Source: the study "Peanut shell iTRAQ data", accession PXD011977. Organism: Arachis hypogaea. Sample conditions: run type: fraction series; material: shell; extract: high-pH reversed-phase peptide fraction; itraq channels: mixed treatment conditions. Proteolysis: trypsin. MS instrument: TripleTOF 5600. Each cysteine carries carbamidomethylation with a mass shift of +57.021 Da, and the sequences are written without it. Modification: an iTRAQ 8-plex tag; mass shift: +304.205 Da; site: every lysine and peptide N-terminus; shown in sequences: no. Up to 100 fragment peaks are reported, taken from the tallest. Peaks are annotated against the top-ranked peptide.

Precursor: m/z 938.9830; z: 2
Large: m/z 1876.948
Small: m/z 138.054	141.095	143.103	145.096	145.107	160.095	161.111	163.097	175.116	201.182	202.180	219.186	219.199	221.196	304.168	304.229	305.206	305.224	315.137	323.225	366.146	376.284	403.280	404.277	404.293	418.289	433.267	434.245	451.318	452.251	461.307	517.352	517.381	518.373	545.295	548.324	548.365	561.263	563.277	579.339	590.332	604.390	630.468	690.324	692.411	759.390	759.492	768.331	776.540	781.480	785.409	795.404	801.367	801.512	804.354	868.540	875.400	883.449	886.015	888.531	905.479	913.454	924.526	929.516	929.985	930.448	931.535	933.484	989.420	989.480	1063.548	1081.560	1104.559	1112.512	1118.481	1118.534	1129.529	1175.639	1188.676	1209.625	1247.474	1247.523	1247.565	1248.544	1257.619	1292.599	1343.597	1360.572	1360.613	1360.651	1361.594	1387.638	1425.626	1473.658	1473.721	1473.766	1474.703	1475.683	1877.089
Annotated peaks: {"y1 +R": 175.116, "y4 +QEE": 561.263, "y7 +GGE": 804.354, "y8 +A": 875.400, "y9 +N": 989.420, "y10 +E": 1118.481, "y11 +E": 1247.523, "y12 +L": 1360.613, "y13 +L": 1473.658, "b1 +V": 404.277, "b4 +LLE": 759.492, "b5 +E": 888.531, "y12-NH3": 1343.597, "a1": 376.284, "parent-H2O++": 929.985, "parent": 1876.948}
Best hit: VLLEENAGGEQEER (prob. 90%)
Modifications: only the fixed ones
Calculated monoisotopic mass: 1875.9481 Da
Error: +1.8 ppm
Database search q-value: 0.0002
Measured neutral mass: 1875.951 Da